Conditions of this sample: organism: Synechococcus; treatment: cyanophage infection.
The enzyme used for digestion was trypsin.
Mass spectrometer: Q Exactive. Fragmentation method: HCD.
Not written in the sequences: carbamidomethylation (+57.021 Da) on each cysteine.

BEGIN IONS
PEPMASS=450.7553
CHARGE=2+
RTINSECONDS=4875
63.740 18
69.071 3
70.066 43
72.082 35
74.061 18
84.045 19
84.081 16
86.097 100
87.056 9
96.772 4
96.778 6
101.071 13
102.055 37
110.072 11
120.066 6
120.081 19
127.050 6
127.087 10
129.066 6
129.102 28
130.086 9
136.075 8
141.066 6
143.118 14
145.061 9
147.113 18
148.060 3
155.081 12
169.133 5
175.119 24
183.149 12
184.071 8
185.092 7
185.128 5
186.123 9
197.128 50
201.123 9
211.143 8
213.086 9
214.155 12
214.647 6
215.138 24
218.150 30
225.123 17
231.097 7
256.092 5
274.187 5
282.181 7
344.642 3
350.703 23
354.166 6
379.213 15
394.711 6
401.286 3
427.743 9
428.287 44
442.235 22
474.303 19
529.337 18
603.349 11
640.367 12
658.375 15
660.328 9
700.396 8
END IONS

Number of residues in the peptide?
A total of 8 residues.

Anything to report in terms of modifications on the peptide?
None.

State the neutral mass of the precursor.
It is 899.496 Da, since (m/z − 1.00728) × 2 gives that value.

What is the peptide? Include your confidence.
* ELETPIAK (secure, 98%)

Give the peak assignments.
immonium P: 70.066
immonium T: 74.061
immonium E-H2O: 84.045
immonium K-NH3: 84.081
immonium L/I: 86.097
a1: 102.055
y1-H2O: 129.102
y1-NH3: 130.086
y1: 147.113
int(PI-CO): 183.149
int(IA): 185.128
y2-NH3: 201.123
int(PI): 211.143
int(ET-H2O): 213.086
y4++: 214.647
a2: 215.138
y2: 218.150
b2-H2O: 225.123
int(ET): 231.097
int(PIA): 282.181
b3-H2O: 354.166
y4: 428.287
y5: 529.337
y6-H2O: 640.367
y6: 658.375

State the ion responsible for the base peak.
The annotation at m/z 86.097 is immonium L/I, which stands for the immonium ion of leucine or isoleucine.